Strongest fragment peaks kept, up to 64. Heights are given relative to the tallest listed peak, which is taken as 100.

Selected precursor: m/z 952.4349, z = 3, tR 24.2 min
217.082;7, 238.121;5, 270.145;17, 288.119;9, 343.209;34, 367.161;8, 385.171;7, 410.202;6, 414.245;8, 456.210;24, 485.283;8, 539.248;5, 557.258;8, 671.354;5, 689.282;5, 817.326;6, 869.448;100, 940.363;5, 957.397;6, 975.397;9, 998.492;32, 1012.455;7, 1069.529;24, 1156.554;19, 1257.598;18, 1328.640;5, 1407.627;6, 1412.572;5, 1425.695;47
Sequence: SETQNEQSAPASEAPATSAEPTGEAAPAR (0.99)
Molecular formula: C115H183N35O50 | Monoisotopic mass: 2854.2853 Da | Precursor error: -0.9 ppm | Intensity explained: 90% | Bonds covered: 15 of 28 | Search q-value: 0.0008 | Cleavage: one end was not made by the enzyme
Assigned peaks: [(217.082, "b2"), (270.145, "internal PAT"), (288.119, "internal ASE"), (343.209, "y3"), (385.171, "internal PASE"), (414.245, "y4"), (456.210, "internal PASEA"), (485.283, "y5"), (557.258, "internal PATSAE"), (671.354, "y7"), (689.282, "b6"), (817.326, "b7"), (869.448, "y9"), (957.397, "b9-H2O"), (975.397, "b9"), (998.492, "y10"), (1069.529, "y11"), (1156.554, "y12"), (1257.598, "y13"), (1328.640, "y14"), (1412.572, "b14-H2O"), (1425.695, "y15")]

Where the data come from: Species: Microbacterium sp. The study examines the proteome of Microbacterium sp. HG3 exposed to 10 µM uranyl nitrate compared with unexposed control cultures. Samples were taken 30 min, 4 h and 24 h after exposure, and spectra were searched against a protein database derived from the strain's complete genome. Sample conditions: strain: HG3. Digestion enzyme: trypsin. MS used: Q Exactive HF.